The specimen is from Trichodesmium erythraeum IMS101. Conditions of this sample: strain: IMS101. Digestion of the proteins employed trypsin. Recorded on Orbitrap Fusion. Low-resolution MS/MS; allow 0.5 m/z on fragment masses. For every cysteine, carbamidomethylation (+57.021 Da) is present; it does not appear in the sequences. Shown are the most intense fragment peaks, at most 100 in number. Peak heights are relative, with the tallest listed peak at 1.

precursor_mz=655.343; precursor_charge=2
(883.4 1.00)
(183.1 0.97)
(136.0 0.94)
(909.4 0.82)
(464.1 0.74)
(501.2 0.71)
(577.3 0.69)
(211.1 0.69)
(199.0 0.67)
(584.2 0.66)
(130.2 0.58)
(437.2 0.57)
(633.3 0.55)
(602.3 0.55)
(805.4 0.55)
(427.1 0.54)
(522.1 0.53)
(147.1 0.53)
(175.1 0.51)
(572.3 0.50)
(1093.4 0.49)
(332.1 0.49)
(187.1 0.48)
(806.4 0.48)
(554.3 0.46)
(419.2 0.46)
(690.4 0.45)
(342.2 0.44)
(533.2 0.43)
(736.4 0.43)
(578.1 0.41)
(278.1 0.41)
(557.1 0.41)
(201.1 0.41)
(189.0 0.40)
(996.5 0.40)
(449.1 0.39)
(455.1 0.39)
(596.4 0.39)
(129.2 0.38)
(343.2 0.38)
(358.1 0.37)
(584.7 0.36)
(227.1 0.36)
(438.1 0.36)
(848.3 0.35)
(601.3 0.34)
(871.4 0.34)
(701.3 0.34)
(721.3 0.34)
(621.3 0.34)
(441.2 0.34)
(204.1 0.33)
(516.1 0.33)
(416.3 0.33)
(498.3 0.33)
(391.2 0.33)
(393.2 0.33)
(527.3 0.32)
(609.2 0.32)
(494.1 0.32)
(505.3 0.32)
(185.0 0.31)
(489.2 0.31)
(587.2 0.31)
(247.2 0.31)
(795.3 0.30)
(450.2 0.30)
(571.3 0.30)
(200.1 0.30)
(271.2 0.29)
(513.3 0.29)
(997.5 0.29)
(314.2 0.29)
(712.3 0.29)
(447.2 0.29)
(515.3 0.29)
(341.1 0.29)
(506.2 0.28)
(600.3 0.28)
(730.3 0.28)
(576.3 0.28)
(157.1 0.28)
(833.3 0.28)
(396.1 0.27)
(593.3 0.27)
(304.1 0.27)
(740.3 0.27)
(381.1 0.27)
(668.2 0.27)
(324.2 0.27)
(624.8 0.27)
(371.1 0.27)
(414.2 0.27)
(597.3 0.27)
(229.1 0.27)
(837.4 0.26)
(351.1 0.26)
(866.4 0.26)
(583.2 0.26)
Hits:
1. SEPLFTINFNK	probable
Calculated mass: 1308.6714 Da
Organism: Trichodesmium erythraeum
Neutral mass: 1308.671 Da
Residues the ladder does not order: S1-E2, T6-I7, N8-N10
What each peak is: 147.1 is y1 | 189.0 is a2 | 314.2 is b3 | 427.1 is b4 | 522.1 is y4 | 736.4 is y6 | 866.4 is y7-NH3 | 883.4 is y7 | 996.5 is y8 | 997.5 is y8 iso1 | 1093.4 is y9